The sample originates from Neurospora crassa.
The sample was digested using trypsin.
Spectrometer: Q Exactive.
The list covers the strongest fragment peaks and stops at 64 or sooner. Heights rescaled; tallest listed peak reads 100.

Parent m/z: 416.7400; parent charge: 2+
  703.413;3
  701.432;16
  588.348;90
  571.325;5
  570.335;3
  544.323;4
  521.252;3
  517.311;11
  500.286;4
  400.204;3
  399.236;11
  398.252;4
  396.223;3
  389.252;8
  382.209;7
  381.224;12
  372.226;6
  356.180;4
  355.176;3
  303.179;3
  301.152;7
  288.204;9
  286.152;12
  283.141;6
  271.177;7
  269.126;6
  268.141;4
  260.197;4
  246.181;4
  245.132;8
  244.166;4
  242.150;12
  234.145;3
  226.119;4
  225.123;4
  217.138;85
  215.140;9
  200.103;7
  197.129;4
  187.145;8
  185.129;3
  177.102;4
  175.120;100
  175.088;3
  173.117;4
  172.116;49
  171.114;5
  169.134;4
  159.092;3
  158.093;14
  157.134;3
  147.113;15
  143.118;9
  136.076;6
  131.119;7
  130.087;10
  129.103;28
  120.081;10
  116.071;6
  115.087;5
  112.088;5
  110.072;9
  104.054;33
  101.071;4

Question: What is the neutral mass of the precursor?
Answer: First m/z − 1.00728, then × 2: 831.465 Da.

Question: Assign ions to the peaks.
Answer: y1 +R (175.120), y2 +I (288.204), y3 +T (389.252), y4 +Q (517.311), y5 +A (588.348), y6 +I (701.432), b2 +MI (245.132), y1-NH3 (158.093), y2-NH3 (271.177), y3-NH3 (372.226), y4-NH3 (500.286), y5-H2O (570.335), y5-NH3 (571.325), a2 (217.138), IA-CO internal (157.134), IA internal (185.129), TI-CO internal (187.145), TI-H2O internal (197.129), AQ internal (200.103), TI internal (215.140), AQT-H2O internal (283.141), AQT internal (301.152), imm Q (101.071), imm M (104.054), imm R-NH3 (112.088)

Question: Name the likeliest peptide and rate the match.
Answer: MIAQTIR, very high

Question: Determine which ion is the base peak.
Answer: m/z 175.120, ion y1, the last residue (R), charge 1+.

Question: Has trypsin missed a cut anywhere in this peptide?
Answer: Missed cleavages: none.

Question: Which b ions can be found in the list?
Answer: b2.